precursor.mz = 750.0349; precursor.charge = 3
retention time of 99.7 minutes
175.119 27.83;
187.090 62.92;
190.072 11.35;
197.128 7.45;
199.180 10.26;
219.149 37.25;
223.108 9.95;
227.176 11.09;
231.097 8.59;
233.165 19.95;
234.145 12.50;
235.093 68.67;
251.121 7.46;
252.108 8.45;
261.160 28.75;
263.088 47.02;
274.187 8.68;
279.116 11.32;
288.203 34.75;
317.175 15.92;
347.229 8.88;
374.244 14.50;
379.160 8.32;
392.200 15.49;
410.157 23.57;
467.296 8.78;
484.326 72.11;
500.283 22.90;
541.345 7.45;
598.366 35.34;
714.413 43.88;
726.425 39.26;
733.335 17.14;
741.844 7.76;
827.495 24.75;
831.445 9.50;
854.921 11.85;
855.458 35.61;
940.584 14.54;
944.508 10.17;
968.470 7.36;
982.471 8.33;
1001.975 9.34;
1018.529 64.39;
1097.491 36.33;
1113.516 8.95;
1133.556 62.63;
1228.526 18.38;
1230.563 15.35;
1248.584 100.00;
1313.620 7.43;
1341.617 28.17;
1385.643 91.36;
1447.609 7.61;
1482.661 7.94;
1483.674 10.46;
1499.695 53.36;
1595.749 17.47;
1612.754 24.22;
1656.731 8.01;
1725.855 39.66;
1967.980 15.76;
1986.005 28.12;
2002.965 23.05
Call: MMFLLLNHDDYEQNPVLR
Certainty: 99%
Alternatives: none
Mods: none; Precursor error: +0.5 ppm; Share of listed intensity explained: 64%; Bonds covered: 13 of 17; Source protein: Peptidase M13 N-terminal domain-containing protein (g.14296, A0A1B6FVN9); Precursor neutral mass: 2247.083 Da; Order taken from the database: Y11-E12, P15-V16
Identified fragments:
y1	175.12
int PV	197.13
int LL-CO	199.18
int LL	227.18
int FL-CO	233.17
a2	235.09
int MF-CO	251.12
int NH	252.11
int FL	261.16
b2	263.09
int MF	279.12
y2	288.20
int FLL	374.24
int MFL	392.20
b3	410.16
y4-NH3	467.30
y4	484.33
y5	598.37
y6	726.43
y14-NH3++	854.92
y8	1018.53
y9	1133.56
b10	1230.56
y10	1248.58
y11	1385.64
y12-NH3	1482.66
y12-NH3 M+1	1483.67
y12	1499.70
y13-NH3	1595.75
y14	1725.86
y16-H2O	1967.98
y16	1986.01

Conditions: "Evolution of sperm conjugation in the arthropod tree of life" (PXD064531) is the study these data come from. Sample details: organism: Cuerna striata; material: spermatostyles (pooled from several males); extract: SDS-PAGE gel slice, in-gel tryptic digest; fraction: gel slice 2. Cleaved with trypsin. Mass spectrometer: Orbitrap Fusion Lumos.